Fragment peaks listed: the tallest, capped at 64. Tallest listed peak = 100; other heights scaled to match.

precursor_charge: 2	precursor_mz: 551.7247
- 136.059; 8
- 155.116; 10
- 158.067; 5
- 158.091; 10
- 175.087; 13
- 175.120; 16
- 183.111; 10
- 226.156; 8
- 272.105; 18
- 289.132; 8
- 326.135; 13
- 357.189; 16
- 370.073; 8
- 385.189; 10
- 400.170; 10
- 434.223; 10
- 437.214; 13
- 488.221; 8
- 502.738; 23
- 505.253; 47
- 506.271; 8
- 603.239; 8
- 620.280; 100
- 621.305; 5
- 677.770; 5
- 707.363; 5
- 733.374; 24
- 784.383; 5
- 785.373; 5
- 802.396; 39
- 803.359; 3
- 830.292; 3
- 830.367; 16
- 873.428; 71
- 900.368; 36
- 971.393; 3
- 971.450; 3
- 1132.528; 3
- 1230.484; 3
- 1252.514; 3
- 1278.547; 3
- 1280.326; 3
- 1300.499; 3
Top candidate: MAS[Phospho]IDAQMR 99%
Formula: C40H72N13O17PS2
Explained intensity: 75%
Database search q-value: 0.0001
Peak assignments:
158.09	y1-NH3
175.09	a2
175.12	y1
272.11	b3-H3PO4
289.13	y2-NH3
385.19	b4-H3PO4
434.22	y3
437.21	y8-H3PO4^2+
488.22	y4-NH3
502.74	parent-H3PO4^2+
505.25	y4
620.28	y5
733.37	y6
802.40	y7-H3PO4
830.37	b8-H3PO4
873.43	y8-H3PO4
900.37	y7
971.39	y8

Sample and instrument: The study looks for phosphoproteins that act downstream of SnRK2 protein kinases in abscisic acid (ABA) signalling in the moss Physcomitrella patens. Phosphoproteomes of a SnRK2 quadruple knockout mutant were measured by label-free LC-MS/MS, presumably alongside wild type. The sample: organism: Physcomitrella patens. Proteins were digested with trypsin. The data come from TripleTOF 5600.